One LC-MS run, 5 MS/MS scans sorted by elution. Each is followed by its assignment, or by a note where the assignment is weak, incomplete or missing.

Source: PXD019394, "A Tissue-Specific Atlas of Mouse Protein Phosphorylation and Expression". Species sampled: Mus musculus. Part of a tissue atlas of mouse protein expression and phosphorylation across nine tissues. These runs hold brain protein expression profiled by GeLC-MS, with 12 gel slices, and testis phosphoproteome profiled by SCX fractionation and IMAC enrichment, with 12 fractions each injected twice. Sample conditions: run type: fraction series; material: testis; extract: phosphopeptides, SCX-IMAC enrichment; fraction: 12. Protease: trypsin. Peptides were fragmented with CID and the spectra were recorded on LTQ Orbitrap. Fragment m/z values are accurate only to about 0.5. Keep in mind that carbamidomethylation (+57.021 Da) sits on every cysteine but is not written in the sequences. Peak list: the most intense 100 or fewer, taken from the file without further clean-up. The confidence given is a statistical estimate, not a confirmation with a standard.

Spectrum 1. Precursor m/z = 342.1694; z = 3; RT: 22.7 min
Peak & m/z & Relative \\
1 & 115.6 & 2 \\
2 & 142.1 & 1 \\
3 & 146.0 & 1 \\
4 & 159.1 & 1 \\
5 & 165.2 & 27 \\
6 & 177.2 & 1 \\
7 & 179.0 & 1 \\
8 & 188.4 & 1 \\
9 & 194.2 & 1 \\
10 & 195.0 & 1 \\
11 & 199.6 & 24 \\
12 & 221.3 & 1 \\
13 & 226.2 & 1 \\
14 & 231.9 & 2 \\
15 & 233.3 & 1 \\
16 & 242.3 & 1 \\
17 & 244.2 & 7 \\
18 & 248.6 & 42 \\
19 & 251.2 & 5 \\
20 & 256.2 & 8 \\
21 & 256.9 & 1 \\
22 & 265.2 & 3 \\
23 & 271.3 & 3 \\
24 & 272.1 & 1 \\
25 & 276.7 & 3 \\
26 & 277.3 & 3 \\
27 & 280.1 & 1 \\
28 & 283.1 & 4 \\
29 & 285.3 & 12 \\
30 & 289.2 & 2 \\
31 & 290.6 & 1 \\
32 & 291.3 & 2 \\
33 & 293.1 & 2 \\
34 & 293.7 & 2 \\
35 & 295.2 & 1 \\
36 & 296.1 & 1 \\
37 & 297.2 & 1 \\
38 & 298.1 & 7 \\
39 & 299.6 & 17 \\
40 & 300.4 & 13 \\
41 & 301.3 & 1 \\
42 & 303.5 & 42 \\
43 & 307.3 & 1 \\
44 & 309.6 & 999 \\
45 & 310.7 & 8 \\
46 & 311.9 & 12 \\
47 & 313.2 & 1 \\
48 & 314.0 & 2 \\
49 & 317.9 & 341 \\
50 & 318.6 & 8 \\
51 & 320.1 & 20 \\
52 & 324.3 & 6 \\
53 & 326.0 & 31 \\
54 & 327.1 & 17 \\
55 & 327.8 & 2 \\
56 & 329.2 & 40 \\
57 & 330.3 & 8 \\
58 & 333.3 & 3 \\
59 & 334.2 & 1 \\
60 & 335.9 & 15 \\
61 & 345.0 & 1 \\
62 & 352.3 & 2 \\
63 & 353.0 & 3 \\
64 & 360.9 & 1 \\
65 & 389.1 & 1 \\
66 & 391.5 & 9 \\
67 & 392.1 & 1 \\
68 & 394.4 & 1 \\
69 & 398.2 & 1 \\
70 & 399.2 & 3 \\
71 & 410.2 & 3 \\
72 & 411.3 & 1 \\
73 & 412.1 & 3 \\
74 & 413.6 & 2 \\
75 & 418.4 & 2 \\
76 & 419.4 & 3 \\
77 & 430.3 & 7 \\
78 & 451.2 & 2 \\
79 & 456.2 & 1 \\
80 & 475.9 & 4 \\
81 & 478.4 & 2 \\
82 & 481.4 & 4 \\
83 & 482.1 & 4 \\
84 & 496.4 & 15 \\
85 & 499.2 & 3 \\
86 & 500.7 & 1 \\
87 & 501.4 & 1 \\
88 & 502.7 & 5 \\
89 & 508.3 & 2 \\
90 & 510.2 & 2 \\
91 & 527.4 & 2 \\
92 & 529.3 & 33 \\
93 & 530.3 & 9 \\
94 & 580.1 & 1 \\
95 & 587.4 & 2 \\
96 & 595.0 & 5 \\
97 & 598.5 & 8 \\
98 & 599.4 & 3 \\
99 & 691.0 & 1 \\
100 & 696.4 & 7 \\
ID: SRVSVS[Phospho]PGR
Certainty: fairly high, 90%
Assignments: 329.2 y3, 165.2 y3^2, 248.6 y4^2, 529.3 b5, 199.6 y4-H3PO4^2, 309.6 prec-H3PO4^3, 530.3 b5+i

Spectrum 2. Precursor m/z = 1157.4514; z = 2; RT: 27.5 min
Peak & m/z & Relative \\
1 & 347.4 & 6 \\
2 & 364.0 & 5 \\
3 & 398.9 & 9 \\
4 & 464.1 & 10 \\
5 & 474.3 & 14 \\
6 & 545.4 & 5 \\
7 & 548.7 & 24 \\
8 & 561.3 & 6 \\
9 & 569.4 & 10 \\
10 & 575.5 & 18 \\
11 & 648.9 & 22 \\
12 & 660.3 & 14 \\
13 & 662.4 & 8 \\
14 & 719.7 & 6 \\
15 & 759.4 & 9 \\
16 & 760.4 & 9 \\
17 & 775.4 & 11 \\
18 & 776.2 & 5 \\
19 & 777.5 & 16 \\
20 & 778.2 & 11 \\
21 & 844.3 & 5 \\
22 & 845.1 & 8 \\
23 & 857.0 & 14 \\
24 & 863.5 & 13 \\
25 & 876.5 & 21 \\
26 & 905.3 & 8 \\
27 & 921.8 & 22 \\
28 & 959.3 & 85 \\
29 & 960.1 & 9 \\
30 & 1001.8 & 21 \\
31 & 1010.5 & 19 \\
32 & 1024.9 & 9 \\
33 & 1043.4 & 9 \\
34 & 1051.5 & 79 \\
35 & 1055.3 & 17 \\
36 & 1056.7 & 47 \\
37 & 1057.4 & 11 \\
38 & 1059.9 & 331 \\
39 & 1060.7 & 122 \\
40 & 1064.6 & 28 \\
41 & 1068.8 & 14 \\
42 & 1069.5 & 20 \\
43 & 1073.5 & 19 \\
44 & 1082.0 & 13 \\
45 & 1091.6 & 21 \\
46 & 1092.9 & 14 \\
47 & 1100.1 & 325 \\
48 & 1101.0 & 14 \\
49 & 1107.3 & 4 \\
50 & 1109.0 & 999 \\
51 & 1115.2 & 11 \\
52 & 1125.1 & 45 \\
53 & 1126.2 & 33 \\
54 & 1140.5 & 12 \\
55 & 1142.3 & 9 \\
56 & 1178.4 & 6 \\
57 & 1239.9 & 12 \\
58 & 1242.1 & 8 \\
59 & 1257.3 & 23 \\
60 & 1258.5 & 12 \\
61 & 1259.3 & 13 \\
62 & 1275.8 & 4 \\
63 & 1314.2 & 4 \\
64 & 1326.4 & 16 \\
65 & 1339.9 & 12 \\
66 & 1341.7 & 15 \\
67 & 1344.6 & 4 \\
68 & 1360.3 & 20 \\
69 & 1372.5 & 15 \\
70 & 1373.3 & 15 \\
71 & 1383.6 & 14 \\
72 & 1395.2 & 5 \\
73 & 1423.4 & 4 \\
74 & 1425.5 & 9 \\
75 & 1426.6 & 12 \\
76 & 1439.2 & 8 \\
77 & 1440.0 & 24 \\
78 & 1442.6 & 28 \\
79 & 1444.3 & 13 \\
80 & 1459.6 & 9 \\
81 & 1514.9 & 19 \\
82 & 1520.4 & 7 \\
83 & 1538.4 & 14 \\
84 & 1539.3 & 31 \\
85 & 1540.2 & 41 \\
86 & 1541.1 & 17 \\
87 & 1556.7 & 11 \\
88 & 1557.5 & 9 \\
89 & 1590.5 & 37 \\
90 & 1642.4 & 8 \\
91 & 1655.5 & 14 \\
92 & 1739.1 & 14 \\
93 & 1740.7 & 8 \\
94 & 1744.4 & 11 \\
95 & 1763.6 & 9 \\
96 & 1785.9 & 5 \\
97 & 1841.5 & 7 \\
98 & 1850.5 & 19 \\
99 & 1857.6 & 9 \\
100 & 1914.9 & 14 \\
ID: VVCDADDS[Phospho]DS[Phospho]DVVSDKSGKR
Certainty: low, 60%
Also possible: VVCDADDS[Phospho]DSDVVS[Phospho]DKSGKR, very low, 15%; VVCDADDS[Phospho]DSDVVSDKS[Phospho]GKR, very low, 5%
The peaks do not settle the modification site.
Assignments (first sequence): 876.5 y8, 1257.3 y11, 1539.3 y13, 1857.6 y17-H3PO4, 959.3 b9-H3PO4, 960.1 b9-H3PO4+i, 1258.5 y11+i

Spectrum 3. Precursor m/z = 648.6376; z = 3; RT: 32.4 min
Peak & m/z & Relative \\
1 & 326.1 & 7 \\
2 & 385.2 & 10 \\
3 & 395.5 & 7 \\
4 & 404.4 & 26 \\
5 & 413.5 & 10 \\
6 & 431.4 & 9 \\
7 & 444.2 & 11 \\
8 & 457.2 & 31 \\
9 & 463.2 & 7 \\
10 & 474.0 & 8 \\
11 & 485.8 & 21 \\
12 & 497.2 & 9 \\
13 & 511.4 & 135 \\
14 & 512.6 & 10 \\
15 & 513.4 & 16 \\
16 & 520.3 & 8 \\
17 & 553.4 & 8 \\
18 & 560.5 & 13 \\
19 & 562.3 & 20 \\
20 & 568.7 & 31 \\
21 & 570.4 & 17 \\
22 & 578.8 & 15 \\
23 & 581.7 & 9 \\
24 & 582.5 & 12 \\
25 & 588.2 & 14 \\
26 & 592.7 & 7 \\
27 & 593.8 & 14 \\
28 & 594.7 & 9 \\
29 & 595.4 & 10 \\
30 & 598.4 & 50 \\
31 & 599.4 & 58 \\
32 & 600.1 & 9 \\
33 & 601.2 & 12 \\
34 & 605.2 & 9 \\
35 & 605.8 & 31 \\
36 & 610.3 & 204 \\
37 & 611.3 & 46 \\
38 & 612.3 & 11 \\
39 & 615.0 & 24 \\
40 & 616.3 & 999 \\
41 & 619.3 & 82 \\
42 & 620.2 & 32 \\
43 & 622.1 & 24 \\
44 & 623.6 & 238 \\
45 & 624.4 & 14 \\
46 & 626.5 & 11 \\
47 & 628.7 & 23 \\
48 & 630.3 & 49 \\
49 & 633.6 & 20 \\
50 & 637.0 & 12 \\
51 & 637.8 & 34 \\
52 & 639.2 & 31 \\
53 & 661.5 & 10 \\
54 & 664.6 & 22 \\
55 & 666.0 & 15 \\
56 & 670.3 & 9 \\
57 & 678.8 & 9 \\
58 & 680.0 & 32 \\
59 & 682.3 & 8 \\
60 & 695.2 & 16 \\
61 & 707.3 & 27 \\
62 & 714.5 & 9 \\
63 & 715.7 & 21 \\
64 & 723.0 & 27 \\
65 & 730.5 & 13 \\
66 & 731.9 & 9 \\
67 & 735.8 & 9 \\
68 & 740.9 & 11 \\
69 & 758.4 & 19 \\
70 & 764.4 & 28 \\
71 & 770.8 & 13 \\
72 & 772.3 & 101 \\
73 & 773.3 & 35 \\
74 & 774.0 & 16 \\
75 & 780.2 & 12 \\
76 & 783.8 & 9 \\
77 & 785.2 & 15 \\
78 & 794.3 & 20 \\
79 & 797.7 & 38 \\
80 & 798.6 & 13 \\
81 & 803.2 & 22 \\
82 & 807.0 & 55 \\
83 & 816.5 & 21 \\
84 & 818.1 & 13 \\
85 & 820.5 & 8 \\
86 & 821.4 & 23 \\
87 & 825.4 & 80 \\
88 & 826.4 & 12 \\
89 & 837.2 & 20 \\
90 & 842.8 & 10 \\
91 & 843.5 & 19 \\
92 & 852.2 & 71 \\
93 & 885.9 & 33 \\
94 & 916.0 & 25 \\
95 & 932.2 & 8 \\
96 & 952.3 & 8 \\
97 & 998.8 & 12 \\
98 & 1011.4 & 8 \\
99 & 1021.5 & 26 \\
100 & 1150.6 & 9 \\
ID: [Acetyl]-AGACGKPHMS[Phospho]PASLPGKR
Certainty: fairly high, 85%
Assignments: 457.2 y4, 825.4 y8, 916.0 y17^2, 630.3 y12-H3PO4^2, 723.0 y14-H3PO4^2, 1021.5 b10-H3PO4, 511.4 b10-H3PO4^2, 772.3 b16-H3PO4^2 or y14^2, 616.3 prec-H3PO4^3, 826.4 y8+i

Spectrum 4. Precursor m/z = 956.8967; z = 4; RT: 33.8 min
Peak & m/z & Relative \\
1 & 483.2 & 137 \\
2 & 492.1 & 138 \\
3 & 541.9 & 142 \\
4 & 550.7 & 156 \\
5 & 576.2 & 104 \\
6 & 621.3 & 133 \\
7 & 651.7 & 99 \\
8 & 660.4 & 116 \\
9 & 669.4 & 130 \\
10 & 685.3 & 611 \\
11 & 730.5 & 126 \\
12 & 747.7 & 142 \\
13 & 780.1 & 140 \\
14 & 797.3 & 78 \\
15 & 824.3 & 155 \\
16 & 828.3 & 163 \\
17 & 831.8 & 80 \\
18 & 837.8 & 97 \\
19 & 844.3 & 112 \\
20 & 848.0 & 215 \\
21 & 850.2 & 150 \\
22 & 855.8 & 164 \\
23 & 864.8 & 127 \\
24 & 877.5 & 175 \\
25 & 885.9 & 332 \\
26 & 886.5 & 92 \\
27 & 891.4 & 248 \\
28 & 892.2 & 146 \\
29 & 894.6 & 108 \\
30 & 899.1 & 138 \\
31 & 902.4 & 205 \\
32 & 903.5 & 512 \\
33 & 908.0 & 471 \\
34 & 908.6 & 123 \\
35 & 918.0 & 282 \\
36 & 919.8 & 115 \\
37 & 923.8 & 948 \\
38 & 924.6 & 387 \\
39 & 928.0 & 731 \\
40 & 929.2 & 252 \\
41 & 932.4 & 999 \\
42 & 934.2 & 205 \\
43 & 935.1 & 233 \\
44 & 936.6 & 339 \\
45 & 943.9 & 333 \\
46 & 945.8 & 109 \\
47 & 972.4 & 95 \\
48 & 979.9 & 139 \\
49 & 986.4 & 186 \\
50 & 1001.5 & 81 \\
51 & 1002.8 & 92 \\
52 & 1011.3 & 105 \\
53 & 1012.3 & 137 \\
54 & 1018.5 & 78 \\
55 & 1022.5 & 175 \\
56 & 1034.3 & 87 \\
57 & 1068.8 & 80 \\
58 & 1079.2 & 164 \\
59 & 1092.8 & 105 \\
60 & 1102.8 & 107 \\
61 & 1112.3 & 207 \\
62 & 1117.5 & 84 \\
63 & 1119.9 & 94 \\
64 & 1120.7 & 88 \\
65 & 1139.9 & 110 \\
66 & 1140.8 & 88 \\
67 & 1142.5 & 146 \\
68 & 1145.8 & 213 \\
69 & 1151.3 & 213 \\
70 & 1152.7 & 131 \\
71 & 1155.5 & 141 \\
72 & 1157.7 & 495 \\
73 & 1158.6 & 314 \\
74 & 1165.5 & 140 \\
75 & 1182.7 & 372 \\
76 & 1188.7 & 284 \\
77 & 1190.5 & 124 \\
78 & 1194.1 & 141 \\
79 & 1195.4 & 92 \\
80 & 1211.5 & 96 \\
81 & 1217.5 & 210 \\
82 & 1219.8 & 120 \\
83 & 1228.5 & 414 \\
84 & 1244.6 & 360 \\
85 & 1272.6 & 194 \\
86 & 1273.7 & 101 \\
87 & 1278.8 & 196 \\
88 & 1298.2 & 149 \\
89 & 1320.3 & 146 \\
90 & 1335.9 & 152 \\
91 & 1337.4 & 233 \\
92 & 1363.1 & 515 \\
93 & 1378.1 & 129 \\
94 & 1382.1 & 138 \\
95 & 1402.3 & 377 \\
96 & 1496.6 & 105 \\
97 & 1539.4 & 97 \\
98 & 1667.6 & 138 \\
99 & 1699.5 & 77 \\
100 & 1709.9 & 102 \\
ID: RLSESSALKQPATPTAAES[Phospho]S[Phospho]EGEGEEGDDGGETESR
Certainty: low, 50%
Also possible: RLSESSALKQPAT[Phospho]PTAAES[Phospho]SEGEGEEGDDGGETESR, very low, 5%; RLSESSALKQPAT[Phospho]PT[Phospho]AAESSEGEGEEGDDGGETESR, very low, 5%; RLSESSALKQPAT[Phospho]PTAAESS[Phospho]EGEGEEGDDGGETESR, very low, 5%
The peaks do not settle the modification site.
Assignments (first sequence): 492.1 y4, 621.3 y5, 850.2 y8, 1022.5 y10, 1337.4 y13, 1228.5 y23^2, 1278.8 y24^2, 1363.1 y26^2, 844.3 b8, 972.4 b9, 685.3 b13^2, 1709.9 b17, 855.8 b17^2, 1244.6 b23^2, 1402.3 b26^2, 797.3 b23-H3PO4^3, 1496.6 b29-H3PO4^2, 669.4 y13^2 or b19^3, 932.4 prec-H3PO4^4

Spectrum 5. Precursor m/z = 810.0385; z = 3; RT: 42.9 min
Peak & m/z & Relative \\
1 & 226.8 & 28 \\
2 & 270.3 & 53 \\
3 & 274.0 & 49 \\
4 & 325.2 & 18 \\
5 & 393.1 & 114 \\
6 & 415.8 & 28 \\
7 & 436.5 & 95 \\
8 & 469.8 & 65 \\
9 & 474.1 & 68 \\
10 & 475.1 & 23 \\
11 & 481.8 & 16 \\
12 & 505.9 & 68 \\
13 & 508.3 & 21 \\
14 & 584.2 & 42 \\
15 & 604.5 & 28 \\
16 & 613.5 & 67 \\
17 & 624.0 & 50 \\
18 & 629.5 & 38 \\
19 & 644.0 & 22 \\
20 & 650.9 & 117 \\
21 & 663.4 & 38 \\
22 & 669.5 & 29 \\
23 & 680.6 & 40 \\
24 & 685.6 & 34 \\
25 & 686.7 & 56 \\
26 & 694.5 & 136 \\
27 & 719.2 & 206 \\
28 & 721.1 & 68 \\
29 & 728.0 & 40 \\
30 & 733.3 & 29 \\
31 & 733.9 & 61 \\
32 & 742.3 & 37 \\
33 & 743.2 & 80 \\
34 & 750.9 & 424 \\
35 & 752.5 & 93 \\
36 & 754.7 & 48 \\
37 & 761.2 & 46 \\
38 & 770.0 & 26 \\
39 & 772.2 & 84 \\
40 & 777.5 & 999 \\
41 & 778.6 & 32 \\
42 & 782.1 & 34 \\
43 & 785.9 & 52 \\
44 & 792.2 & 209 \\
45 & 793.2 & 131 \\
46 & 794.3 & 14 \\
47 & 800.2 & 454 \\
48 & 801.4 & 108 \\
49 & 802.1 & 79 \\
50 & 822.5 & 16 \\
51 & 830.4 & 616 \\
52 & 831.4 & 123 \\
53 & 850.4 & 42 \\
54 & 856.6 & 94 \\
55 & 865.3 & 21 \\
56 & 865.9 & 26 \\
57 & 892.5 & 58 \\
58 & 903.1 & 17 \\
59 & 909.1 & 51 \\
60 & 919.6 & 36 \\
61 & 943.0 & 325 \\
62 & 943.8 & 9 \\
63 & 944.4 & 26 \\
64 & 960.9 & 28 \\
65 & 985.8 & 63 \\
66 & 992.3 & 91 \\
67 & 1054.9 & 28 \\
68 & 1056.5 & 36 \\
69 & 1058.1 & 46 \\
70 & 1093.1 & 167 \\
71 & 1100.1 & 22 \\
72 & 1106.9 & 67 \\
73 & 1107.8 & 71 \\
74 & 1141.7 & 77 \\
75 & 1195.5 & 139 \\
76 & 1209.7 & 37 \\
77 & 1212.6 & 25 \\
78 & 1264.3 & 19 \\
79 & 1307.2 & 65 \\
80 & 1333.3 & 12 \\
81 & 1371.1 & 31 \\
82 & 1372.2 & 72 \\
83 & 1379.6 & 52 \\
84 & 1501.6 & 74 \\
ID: SKDDS[Phospho]DKENICLLPEESIQK
Certainty: high, 98%
Assignments: 733.3 y6, 830.4 y7, 415.8 y7^2, 1056.5 y9, 992.3 y16^2, 1106.9 y18^2, 728.0 b6, 1212.6 b10, 743.2 b12^2, 800.2 b13^2, 1141.7 b19^2, 943.0 y16-H3PO4^2, 1058.1 y18-H3PO4^2, 1195.5 b10-NH3, 694.5 b12-H3PO4^2, 750.9 b13-H3PO4^2, 777.5 prec-H3PO4^3, 831.4 y7+i